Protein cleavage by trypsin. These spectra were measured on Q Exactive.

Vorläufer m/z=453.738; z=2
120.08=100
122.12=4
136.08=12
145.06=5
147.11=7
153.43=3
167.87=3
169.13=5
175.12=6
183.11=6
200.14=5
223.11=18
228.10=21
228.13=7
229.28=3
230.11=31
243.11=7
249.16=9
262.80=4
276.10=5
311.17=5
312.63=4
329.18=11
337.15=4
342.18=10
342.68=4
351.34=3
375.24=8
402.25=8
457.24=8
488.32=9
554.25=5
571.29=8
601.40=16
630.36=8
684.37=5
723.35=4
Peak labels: 223.11 = y2 +FG, 230.11 = b2 +TQ, 329.18 = b3 +V, 457.24 = b4 +Q, 571.29 = b5 +N, 684.37 = b6 +I, 311.17 = b3-H2O, 554.25 = b5-NH3, 200.14 = int QV-CO, 228.13 = int QV, 243.11 = int QN, 342.18 = int VQN, 120.08 = imm F
Best candidate: TQVQNIFG - fairly confident
Modified residues: none
Elemental formula: C40H63N11O13
Backbone bonds with an ion: 5 of 7
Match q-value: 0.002
Order taken from the database: T1-Q2, F7-G8